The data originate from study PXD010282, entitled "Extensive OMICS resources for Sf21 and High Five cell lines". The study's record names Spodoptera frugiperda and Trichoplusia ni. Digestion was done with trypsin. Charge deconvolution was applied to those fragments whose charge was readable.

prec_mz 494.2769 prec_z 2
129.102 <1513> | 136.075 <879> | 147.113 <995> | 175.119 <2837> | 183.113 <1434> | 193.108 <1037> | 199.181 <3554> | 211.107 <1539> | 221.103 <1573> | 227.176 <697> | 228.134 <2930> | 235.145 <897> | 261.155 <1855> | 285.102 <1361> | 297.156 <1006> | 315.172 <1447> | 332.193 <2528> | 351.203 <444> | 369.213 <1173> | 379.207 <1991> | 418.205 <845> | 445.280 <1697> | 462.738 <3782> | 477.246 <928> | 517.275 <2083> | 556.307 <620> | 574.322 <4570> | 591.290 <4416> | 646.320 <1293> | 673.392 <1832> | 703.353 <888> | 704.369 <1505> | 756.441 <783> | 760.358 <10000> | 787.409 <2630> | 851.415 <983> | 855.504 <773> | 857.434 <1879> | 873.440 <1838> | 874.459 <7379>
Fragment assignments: y1 at 147.11, y2 at 261.16, y3 at 332.19, y4 at 445.28, y5 at 574.32, y6 at 673.39, y8 at 874.46, b2 at 228.13, b3 at 315.17, y1-H2O at 129.10, y5-H2O at 556.31, y8-NH3 at 857.43, b2-NH3 at 211.11, b3-H2O at 297.16
Match: INSVEIANK
Match probability: 0.99
Mods: none; Elemental formula: C42H74N12O15; Calculated monoisotopic mass: 986.5397 Da; Cleavages seen: 8 of 8; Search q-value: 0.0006; Measured neutral mass: 986.539 Da